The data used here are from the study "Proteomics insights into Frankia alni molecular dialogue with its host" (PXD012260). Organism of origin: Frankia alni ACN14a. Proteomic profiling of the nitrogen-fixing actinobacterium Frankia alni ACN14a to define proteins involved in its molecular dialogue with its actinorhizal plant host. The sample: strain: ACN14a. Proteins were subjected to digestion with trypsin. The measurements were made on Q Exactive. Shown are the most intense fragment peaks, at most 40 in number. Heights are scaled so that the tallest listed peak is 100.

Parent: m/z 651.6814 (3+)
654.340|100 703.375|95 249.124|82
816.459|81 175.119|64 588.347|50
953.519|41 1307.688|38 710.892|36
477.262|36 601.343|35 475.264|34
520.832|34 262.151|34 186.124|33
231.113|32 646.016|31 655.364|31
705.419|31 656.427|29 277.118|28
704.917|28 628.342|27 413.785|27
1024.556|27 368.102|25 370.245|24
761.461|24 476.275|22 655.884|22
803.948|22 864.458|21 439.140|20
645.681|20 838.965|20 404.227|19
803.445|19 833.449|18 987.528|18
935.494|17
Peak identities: [(175.119, "y1"), (186.124, "internal GK"), (249.124, "a2"), (277.118, "b2"), (370.245, "internal AGKL"), (404.227, "y4"), (475.264, "y5"), (477.262, "y9++"), (588.347, "y6"), (628.342, "b6-H2O"), (645.681, "parent-H2O+++"), (646.016, "parent-H2O+++ M+1"), (703.375, "y7"), (710.892, "y13++"), (803.445, "y15++"), (803.948, "y15++ M+1"), (816.459, "y8"), (838.965, "y16++"), (953.519, "y9"), (1024.556, "y10"), (1307.688, "y12")]
Ranked matches:
- EFAGKLPWAHLDIAGTAR | 99%
Molecular formula: C90H137N25O24; Precursor error: -2.3 ppm; Bond coverage: 12 of 17; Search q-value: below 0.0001; Source protein: Probable cytosol aminopeptidase (pepA, Q0RCV5); Organism: Frankia alni; Order taken from the database: E1-F2, G4-K5, P7-W8, G15-A17